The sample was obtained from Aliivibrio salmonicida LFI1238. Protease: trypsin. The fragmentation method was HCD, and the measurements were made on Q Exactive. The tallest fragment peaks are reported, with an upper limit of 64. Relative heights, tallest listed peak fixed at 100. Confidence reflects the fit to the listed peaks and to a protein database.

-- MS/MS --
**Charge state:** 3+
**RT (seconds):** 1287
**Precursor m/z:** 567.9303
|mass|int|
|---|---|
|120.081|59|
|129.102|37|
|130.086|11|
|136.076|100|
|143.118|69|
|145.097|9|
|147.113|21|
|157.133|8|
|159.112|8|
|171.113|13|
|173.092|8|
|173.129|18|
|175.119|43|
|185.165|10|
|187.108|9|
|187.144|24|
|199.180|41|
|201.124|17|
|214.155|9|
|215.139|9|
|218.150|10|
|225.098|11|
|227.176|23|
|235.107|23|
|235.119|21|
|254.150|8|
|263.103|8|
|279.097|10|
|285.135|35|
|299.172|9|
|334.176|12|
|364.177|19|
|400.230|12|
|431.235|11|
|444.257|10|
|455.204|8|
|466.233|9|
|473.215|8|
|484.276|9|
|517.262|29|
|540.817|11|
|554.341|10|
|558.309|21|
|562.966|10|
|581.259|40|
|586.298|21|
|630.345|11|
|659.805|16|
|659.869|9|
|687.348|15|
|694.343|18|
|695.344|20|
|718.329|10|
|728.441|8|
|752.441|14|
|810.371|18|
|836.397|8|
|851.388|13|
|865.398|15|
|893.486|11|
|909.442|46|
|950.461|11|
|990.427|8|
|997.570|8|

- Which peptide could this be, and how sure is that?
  {"FHSTLYDGSIDM[Oxidation]TAK": 0.99}

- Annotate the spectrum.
  147.113 y1
218.150 y2
466.233 y4
581.259 y5
694.343 y6
285.135 b2
473.215 b4
586.298 b5
129.102 y1-18
130.086 y1-17
201.124 y2-17
517.262 y5-64
630.345 y6-64
455.204 b4-18
990.427 b9-18
851.388 precursor(2+)
120.081 imm(F)
136.076 imm(Y)